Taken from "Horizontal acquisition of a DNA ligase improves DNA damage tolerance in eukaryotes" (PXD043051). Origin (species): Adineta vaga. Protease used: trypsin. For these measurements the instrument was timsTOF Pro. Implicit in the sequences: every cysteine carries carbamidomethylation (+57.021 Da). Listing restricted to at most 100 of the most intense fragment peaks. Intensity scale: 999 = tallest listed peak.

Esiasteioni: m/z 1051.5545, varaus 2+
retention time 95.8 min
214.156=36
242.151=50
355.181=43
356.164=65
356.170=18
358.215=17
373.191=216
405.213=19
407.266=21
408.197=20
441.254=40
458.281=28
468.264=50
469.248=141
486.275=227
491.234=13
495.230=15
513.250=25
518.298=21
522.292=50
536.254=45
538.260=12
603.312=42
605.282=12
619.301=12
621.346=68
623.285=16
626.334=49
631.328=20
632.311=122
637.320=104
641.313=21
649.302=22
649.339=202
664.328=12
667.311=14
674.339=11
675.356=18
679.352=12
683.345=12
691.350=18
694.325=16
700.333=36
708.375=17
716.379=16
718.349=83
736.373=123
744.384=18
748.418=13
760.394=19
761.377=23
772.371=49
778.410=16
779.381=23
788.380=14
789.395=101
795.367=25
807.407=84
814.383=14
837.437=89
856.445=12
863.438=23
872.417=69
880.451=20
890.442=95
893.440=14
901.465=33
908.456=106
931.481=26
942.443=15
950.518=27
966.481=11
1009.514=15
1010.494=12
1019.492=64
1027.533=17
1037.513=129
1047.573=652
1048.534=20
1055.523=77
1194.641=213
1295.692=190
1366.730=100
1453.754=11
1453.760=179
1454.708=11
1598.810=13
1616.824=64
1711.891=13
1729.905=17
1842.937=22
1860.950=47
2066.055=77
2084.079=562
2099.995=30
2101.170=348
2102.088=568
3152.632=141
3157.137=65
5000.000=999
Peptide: QIMLYSATFPLTVDDFIK
Assignment confidence: 99%
Modifications: none | Elemental formula: C99H152N20O28S | Mass error: +6.6 ppm | Matched intensity: 56% | Backbone bonds with an ion: 13 of 17 | Measured neutral mass: 2101.094 Da
Assignments: 214.156 = a2, 242.151 = b2, 355.181 = b3-H2O, 356.164 = b3-NH3, 358.215 = int IML, 373.191 = b3, 407.266 = y3, 408.197 = int MLY, 458.281 = a4, 468.264 = b4-H2O, 469.248 = b4-NH3, 486.275 = b4, 495.230 = int MLYS, 522.292 = y4, 621.346 = a5, 631.328 = b5-H2O, 632.311 = b5-NH3, 637.320 = y5, 641.313 = int PLTVDD, 649.339 = b5, 675.356 = y12-NH3++, 708.375 = a6, 736.373 = b6, 789.395 = b7-H2O, 807.407 = b7, 837.437 = y7, 856.445 = y15-H2O++, 890.442 = b8-H2O, 908.456 = b8, 950.518 = y8, 1027.533 = a9, 1037.513 = b9-H2O, 1047.573 = y9, 1055.523 = b9, 1194.641 = y10, 1295.692 = y11, 1453.760 = y13, 1598.810 = y14-H2O, 1616.824 = y14, 1711.891 = y15-H2O, 1729.905 = y15, 1842.937 = y16-H2O, 1860.950 = y16, 2102.088 = prec